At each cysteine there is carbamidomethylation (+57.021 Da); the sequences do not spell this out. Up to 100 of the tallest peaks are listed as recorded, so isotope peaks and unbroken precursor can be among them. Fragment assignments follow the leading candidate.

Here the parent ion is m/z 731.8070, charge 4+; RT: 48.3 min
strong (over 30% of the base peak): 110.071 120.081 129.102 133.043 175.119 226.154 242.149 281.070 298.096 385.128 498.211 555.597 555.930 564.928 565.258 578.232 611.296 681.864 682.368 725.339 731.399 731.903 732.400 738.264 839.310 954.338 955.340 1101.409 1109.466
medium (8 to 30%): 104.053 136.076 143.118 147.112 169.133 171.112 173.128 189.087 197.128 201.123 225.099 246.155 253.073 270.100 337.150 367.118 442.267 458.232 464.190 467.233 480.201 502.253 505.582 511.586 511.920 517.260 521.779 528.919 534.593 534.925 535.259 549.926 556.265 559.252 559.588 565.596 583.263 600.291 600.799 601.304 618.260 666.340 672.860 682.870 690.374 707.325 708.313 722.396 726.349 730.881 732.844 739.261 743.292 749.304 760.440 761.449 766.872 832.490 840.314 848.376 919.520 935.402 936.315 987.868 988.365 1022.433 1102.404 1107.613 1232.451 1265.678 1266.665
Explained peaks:
y1	175.119
y3	464.190
y4	578.232
y5	738.264
y6	839.310
y7	954.338
y8	1101.409
y9	1232.451
y15 2+	987.868
b2	298.096
b3	385.128
b4	498.211
b5	611.296
b6	725.339
b11 2+	666.340
b13 2+	766.872
b13 3+	511.586
b14 3+	564.928
b3-H2O	367.118
b4-H2O	480.201
b6-H2O	707.325
b6-NH3	708.313
b8-NH3 2+	467.233
a1	133.043
a2	270.100
int SI-CO	173.128
int SI	201.123
int HS	225.099
int PK	226.154
int PFHSN	583.263
int PFHSNC	743.292
imm(M)	104.053
imm(H)	110.071
imm(F)	120.081
b13 3+ isotope	511.920
b14 3+ isotope	565.258
b14 3+ 2nd isotope	565.596
b6 isotope	726.349
y5 isotope	739.261
y6 isotope	840.314
y7 isotope	955.340
y15 2+ isotope	988.365
y8 isotope	1102.404
ID: CHSIINPKPFHSNCMFDTCNCER
Confidence: firm
Other candidates: none
Modifications: only the fixed ones | Elemental formula: C120H182N38O38S5 | Calculated monoisotopic mass: 2923.2081 Da | Precursor mass error: -3.1 ppm | Share of listed intensity explained: 52% | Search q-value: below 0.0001 | From protein: Mucin-5B (MUC5B, Q9HC84) | Measured neutral mass: 2923.199 Da | Stretches of unproven order: C1-H2, P7-K8, P9-H11, S12-N13, C21-E22

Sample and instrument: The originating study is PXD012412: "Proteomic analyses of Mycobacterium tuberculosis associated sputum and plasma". Organisms in this study: Mycobacterium tuberculosis and Homo sapiens. Experimental condition: extract: FASP tryptic digest. The enzyme used for digestion was trypsin. MS2 spectra: HCD, acquired on Q Exactive.